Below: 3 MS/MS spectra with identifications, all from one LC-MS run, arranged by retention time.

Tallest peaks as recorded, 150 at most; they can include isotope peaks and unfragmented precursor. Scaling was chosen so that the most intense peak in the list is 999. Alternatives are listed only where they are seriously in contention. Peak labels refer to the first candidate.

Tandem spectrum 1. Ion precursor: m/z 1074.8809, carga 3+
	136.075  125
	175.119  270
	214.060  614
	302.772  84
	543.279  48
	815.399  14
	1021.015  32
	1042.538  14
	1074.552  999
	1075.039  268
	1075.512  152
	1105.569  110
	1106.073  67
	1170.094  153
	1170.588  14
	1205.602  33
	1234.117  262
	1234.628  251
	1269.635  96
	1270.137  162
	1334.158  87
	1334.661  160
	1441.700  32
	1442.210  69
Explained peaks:
* 175.119 = y1
* 1205.602 = y10
* 1105.569 = y19++
* 1170.094 = y20++
* 1234.117 = y22++
* 1269.635 = y23++
* 1334.158 = y24++
* 1441.700 = y26++
* 136.075 = imm. Y
* 1106.073 = y19++ isotope
* 1170.588 = y20++ isotope
* 1234.628 = y22++ isotope
* 1270.137 = y23++ isotope
* 1334.661 = y24++ isotope
* 1442.210 = y26++ isotope
Sequence: IGVASQEAGAEGLLINAPYYNRPSQEGVYR (confidence 0.90)
Mass error: +3.2 ppm

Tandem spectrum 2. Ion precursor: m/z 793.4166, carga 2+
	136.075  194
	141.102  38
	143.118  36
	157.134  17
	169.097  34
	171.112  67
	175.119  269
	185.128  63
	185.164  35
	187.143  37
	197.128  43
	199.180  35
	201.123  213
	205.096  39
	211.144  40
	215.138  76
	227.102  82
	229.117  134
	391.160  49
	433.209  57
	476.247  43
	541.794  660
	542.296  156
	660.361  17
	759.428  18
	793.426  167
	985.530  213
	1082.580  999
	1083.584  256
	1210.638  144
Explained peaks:
* 175.119 = y1
* 660.361 = y6
* 759.428 = y7
* 985.530 = y9
* 1082.580 = y10
* 541.794 = y10++
* 1210.638 = y12
* 229.117 = b2
* 433.209 = b4
* 201.123 = a2
* 141.102 = internal-AP-CO
* 143.118 = internal-VA-CO
* 157.134 = internal-AL-CO
* 169.097 = internal-AP
* 171.112 = internal-VA
* 185.128 = internal-AL
* 187.143 = internal-LT-CO
* 197.128 = internal-LT-H2O
* 205.096 = internal-FG
* 215.138 = internal-LT
* 227.102 = internal-PE
* 542.296 = y10++ isotope
* 1083.584 = y10 isotope
Sequence: DIFGAPPEVAEALTR (confidence 0.99)
Mass error: +2.4 ppm

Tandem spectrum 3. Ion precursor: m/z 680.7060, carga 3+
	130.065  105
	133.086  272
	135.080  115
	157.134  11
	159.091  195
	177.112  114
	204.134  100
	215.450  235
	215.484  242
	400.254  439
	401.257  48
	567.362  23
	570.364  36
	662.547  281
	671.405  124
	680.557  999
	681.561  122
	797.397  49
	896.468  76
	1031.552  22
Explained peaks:
* 204.134 = y2
* 400.254 = y4
* 570.364 = y6
* 671.405 = y7
* 1031.552 = y10
* 797.397 = b8
* 896.468 = b9
* 159.091 = imm. W
* 401.257 = y4 isotope
Sequence: VGPTEIAEVISSWTGIPVGK (confidence 0.90)
Mass error: +1.1 ppm

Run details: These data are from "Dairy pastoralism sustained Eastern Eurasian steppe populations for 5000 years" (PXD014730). Dental calculus demineralized, proteins extracted with a modified SP3 protocol, digested and analysed by LC-MS/MS on a Thermo Q Exactive. Sample details: organism: Homo sapiens (ancient); material: dental calculus; extract: demineralized, SP3 protein extraction. The protein sample was treated with trypsin for digestion. For these measurements the instrument was Q Exactive.